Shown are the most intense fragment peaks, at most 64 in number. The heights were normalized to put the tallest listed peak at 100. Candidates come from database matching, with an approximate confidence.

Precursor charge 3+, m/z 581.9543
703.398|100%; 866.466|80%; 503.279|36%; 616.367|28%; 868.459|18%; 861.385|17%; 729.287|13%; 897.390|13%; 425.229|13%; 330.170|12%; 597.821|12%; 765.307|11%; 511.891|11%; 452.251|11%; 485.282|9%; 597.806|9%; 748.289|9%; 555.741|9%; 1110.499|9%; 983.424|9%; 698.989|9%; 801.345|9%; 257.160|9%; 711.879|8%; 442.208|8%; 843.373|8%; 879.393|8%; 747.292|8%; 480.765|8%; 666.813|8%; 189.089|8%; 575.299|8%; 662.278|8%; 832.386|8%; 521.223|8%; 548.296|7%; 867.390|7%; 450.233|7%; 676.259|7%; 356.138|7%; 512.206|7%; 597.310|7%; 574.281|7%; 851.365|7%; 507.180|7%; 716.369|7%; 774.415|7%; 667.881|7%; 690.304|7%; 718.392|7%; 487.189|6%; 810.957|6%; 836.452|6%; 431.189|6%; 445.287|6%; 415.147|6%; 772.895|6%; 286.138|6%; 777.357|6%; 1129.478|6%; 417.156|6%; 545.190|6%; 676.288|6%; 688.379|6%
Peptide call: GATTDFDGLYSIEVQK
Confidence in the match: 0.90
Could also be: -
Mods: none; Molecular formula: C77H118N18O28; Calculated mass: 1742.8363 Da; Mass error: +2.7 ppm; Intensity explained: 38%; Cleavages seen: 5 of 15; Measured neutral mass: 1742.841 Da; Order not fixed by the main ion series: G1-G8, E13-K16
Peaks accounted for:
- y6, 703.398
- y7, 866.466
- y4, 503.279
- y5, 616.367
- b8, 765.307
- y2-H2O, 257.160
- b8-H2O, 747.292
- internal DGL, 286.138

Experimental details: The sample is from Flavobacterium johnsoniae. Sample conditions: medium: CYE medium. Digestion of the proteins employed trypsin. Measurements were performed with timsTOF Pro as the instrument.